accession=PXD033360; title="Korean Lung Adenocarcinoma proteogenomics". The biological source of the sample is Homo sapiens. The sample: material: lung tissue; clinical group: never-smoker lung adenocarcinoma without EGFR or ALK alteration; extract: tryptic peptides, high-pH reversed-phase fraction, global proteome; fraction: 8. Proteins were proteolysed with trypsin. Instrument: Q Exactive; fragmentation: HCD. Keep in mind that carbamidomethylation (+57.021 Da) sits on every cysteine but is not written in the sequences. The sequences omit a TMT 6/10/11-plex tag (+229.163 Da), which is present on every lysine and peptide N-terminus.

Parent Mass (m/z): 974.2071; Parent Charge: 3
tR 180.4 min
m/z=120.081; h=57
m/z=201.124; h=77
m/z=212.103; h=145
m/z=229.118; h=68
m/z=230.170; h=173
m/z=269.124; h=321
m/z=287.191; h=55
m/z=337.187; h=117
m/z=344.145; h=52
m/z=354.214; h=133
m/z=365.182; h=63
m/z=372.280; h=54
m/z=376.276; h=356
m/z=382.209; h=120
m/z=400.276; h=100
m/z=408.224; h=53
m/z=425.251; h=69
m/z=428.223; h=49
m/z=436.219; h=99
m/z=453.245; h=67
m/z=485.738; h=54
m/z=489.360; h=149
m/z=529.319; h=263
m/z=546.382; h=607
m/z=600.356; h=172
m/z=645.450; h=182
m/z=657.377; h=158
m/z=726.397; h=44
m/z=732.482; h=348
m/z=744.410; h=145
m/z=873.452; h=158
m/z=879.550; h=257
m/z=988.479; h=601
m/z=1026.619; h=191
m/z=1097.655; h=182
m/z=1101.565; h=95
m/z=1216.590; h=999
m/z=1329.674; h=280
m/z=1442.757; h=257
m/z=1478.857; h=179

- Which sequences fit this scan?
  {"GIEAGSEDIDILPNGLAFFSVGLK": 0.99}

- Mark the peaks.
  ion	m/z
y1	376.28
y2	489.36
y3	546.38
y4	645.45
y5	732.48
y6	879.55
y7	1026.62
y8	1097.66
y12	1478.86
b1	287.19
b2	400.28
b3	529.32
b4	600.36
b5	657.38
b6	744.41
b7	873.45
b8	988.48
b9	1101.57
b10	1216.59
b11	1329.67
b12	1442.76
b6-H2O	726.40
a2	372.28
int. DI-CO	201.12
int. PN	212.10
int. DI	229.12
int. PNG	269.12
int. DID	344.15
int. LPNG	382.21
int. PNGLA	453.25
immonium F	120.08
tag ion	230.17